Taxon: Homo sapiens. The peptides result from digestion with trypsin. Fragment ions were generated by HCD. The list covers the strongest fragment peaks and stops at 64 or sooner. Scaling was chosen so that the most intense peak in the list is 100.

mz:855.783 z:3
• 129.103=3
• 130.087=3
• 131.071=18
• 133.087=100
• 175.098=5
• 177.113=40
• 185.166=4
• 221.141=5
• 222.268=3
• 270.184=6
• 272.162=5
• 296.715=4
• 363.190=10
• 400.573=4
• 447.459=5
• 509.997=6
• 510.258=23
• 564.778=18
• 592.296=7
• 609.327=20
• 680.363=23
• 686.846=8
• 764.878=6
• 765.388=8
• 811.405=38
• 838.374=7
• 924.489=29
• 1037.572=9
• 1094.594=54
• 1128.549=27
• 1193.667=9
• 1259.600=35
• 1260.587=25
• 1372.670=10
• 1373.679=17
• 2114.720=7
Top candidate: SAIASGLHGYNGMLVGLLMAVFSEK
Confidence in the match: secure
Elemental formula: C115H185N29O33S2 | Theoretical neutral mass: 2564.3131 Da | Cleavages seen: 12 of 24 | Source protein: Urea transporter 2 (SLC14A2, Q15849) | Observed mass: 2564.327 Da | Residues the ladder does not order: S1-I3, A4-G12, S23-K25
Assignments:
y1-H2O	129.10
y1-NH3	130.09
int LVG	270.18
b3	272.16
y3	363.19
y4	510.26
b12++	564.78
y5-NH3	592.30
y5	609.33
y6	680.36
b14++	686.85
b16++	764.88
y7	811.41
y8	924.49
y9	1037.57
y10	1094.59
b12	1128.55
y11	1193.67
b13	1259.60
b14	1372.67